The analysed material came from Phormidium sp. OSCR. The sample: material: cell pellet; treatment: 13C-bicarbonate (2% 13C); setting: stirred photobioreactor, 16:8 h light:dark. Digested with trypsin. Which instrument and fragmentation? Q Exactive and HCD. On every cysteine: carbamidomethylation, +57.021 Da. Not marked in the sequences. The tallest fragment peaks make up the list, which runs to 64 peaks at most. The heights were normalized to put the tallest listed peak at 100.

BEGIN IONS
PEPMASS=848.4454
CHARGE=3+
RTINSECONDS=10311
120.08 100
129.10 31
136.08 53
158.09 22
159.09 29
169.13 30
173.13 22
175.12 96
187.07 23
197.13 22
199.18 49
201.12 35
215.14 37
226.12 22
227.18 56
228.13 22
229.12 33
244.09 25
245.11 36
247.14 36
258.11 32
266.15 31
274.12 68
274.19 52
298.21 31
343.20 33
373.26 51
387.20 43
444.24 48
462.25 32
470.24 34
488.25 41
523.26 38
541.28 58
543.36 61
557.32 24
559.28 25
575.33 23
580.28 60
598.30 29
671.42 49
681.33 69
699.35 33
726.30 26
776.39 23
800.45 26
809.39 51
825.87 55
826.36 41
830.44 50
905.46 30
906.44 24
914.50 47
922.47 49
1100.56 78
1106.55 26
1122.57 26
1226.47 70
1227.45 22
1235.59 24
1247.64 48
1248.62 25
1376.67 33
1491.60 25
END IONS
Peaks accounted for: 175.12 [y1 +R] | 274.19 [y2 +V] | 373.26 [y3 +V] | 543.36 [y5 +GL] | 671.42 [y6 +Q] | 800.45 [y7 +E] | 914.50 [y8 +N] | 1100.56 [y10 +GE] | 1247.64 [y11 +F] | 1376.67 [y12 +E] | 227.18 [b2 +IL] | 298.21 [b3 +A] | 158.09 [y1-NH3] | 199.18 [a2] | 228.13 [GLG internal] | 258.11 [AEG internal] | 120.08 [Imm-F]
Rank 1: ILAAEGLGTNVQEFGENEQGLVVR
Posterior probability: 0.99
Calculated monoisotopic mass: 2542.3027 Da | Precursor error: +4.6 ppm | Share of listed intensity explained: 33% | Bonds covered: 12 of 23 | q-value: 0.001 | Measured neutral mass: 2542.314 Da | Residues whose order the peaks leave open: A4-Q12, G15-E16, G20-L21